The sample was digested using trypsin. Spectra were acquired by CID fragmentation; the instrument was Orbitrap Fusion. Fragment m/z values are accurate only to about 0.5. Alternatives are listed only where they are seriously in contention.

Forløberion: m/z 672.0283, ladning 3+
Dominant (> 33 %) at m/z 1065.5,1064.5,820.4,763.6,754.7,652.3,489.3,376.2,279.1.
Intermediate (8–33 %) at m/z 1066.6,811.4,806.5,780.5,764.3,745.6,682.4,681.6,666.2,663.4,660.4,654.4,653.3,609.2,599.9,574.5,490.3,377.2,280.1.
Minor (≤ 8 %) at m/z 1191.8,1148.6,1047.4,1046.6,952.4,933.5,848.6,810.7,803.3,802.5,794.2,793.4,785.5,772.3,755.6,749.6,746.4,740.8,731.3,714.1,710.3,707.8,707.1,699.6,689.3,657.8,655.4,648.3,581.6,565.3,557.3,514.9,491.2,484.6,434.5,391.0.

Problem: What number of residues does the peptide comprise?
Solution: Number of residues: 15.

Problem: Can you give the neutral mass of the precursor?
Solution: Computed: 2013.063 Da. Method: (m/z − 1.00728) × 3.

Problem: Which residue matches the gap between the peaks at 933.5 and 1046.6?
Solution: The difference is 113.1, which corresponds to leucine or isoleucine (L/I), residue mass 113.1.

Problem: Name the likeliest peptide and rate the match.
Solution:
1. THYSELTTLTSQYIK[TMT6plex] 99%

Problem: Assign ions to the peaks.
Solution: 376.2: y1 | 489.3: y2 | 652.3: y3 | 780.5: y4 | 731.3: b6 | 933.5: b8 | 1046.6: b9 | 574.5: b10²⁺ | 681.6: b12²⁺ | 820.4: b14²⁺ | 565.3: b10-H2O²⁺ | 609.2: b11-H2O²⁺ or b11-NH3²⁺ | 763.6: y11²⁺ or b13²⁺ | 666.2: parent-H2O³⁺ | 377.2: y1 isotope | 490.3: y2 isotope | 653.3: y3 isotope

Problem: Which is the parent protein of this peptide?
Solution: Plectin (PLEC, Q15149), residues 1458 to 1472.